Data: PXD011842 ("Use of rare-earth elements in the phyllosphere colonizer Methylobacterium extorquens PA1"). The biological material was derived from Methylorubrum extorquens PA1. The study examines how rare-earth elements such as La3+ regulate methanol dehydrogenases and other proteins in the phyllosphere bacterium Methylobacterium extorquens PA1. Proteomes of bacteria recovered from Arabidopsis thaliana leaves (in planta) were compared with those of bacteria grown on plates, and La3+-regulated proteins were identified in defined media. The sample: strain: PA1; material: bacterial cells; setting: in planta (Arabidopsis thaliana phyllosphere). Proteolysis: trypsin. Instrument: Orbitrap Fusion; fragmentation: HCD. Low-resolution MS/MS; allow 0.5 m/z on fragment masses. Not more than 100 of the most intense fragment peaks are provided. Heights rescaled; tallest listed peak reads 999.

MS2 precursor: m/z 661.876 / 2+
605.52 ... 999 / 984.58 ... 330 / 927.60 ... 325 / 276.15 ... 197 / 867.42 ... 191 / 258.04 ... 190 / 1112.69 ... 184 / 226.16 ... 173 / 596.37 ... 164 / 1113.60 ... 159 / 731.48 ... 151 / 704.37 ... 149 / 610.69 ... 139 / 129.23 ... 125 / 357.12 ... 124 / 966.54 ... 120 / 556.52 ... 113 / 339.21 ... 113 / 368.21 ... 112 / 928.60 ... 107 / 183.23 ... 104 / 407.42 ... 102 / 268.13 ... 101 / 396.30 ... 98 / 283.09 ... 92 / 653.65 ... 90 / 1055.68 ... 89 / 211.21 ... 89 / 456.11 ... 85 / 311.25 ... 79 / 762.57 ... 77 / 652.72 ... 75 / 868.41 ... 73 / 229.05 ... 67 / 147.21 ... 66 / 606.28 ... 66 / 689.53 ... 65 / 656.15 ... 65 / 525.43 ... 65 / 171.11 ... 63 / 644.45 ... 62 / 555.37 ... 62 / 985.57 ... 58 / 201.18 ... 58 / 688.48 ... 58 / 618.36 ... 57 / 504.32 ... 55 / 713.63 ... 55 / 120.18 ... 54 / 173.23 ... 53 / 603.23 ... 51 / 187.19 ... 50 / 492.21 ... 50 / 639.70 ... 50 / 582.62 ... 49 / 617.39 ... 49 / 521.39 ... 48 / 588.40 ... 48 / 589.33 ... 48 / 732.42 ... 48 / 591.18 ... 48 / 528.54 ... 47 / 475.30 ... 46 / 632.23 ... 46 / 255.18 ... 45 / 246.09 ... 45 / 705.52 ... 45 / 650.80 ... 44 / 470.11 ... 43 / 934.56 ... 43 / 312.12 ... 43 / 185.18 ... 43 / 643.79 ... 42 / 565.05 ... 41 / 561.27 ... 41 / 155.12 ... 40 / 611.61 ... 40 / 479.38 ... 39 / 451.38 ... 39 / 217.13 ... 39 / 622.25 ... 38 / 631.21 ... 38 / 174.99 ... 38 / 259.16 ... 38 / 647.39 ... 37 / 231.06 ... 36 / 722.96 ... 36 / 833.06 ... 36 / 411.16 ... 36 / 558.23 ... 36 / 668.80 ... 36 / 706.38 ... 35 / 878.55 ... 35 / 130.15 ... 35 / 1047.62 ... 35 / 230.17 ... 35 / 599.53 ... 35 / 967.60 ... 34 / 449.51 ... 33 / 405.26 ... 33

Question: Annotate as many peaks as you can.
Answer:
- y2 +TR, 276.15
- y3 +E, 405.26
- y4 +V, 504.32
- y7 +AGV, 731.48
- y9 +PV, 927.60
- y10 +G, 984.58
- y11 +A, 1055.68
- y12 +G, 1112.69
- y13 2+ +P, 605.52
- b2 +LP, 211.21
- b3 +G, 268.13
- b4 +A, 339.21
- b5 +G, 396.30
- b12, 1047.62
- y10-H2O, 966.54
- y13-H2O 2+, 596.37
- b6-H2O, 475.30
- a2, 183.23
- a4, 311.25
- a5, 368.21
- y7 isotope, 732.42
- y9 isotope, 928.60
- y10 isotope, 985.57
- y12 isotope, 1113.60

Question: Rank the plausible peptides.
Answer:
1. LPGAGPVAGVVETR (firm, 99%)

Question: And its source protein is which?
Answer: Cellulose biosynthesis protein BcsN (bcsN, A0AAX3WIP8), residues 31 to 44; number of other genes with the same peptide: 1.

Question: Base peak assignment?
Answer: That's y13 2+ at m/z 605.52, in other words the last 13 residues (PGAGPVAGVVETR), charge 2+.

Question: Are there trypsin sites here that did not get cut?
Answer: Missed cleavages: none.